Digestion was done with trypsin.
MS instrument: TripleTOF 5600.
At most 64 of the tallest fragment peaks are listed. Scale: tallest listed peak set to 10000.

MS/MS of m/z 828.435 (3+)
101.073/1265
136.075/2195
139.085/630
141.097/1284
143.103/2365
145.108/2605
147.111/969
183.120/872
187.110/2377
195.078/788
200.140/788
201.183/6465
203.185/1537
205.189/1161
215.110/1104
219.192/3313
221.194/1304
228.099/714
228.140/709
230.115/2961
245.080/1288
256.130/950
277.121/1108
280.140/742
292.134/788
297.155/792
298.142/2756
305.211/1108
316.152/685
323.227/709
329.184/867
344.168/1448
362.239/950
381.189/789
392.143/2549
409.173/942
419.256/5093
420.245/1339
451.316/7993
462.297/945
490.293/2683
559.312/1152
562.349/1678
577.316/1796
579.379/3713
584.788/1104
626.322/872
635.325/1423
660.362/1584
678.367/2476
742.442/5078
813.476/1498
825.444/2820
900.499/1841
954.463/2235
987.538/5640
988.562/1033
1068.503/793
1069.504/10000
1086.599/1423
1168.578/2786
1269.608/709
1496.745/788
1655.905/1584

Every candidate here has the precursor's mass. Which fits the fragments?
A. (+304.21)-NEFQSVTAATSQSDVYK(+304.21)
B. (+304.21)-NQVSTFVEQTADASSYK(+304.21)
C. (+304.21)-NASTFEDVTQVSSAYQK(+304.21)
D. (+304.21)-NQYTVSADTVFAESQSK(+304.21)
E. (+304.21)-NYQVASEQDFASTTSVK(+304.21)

Chosen: C ((+304.21)-NASTFEDVTQVSSAYQK(+304.21)). Series b and y, matched ions: 2 for A, 2 for B, 16 for C, 2 for D and 2 for E.

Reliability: very high, 99%
Assignments: {"136.075": "Imm-Y", "230.115": "int TQ", "305.211": "cleaved tag", "316.152": "int DVT", "329.184": "int VTQ", "392.143": "int FED", "409.173": "int SSAY", "419.256": "b1", "451.316": "y1", "462.297": "a2", "490.293": "b2", "559.312": "b3-H2O", "562.349": "y2-NH3", "577.316": "b3", "579.379": "y2", "660.362": "b4-H2O", "678.367": "b4", "742.442": "y3", "813.476": "y4", "825.444": "b5", "900.499": "y5", "987.538": "y6", "1069.504": "b7", "1086.599": "y7", "1168.578": "b8", "1269.608": "b9", "1496.745": "b11"}